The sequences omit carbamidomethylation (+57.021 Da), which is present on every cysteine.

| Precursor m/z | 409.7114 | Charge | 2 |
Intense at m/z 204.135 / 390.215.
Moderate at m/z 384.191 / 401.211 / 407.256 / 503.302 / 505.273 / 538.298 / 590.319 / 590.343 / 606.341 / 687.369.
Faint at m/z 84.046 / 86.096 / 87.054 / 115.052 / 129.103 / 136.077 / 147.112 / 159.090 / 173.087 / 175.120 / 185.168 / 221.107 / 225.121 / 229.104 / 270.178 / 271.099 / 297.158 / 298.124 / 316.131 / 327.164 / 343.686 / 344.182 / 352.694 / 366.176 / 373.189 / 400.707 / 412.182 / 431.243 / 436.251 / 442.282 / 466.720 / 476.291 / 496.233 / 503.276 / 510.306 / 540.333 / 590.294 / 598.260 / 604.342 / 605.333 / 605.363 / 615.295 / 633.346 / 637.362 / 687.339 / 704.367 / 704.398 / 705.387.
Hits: {"GGNSIWGK": 0.99}
Modifications: none | Molecular formula: C36H55N11O11 | Monoisotopic mass: 817.4083 Da | Matched intensity: 47% | Bonds covered: 6 of 7 | Measured neutral mass: 817.408 Da | Residues whose order the peaks leave open: none
Interpreted peaks:
* 86.096 = immonium L/I
* 87.054 = a2
* 115.052 = b2
* 129.103 = y1-H2O
* 147.112 = y1
* 159.090 = immonium W
* 204.135 = y2
* 316.131 = b4
* 343.686 = y6-H2O^2
* 344.182 = y6-NH3^2
* 352.694 = y6^2
* 373.189 = y3-NH3
* 390.215 = y3
* 400.707 = precursor-H2O^2
* 412.182 = b5-NH3
* 503.302 = y4
* 590.319 = y5
* 598.260 = b6-NH3
* 615.295 = b6
* 687.339 = y6-NH3
* 704.367 = y6

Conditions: The sample was taken from Homo sapiens. The sample: material: induced pluripotent stem cells; strain: 32R1-P32. Digested with trypsin. The mass spectrometer used for acquisition was TripleTOF 5600.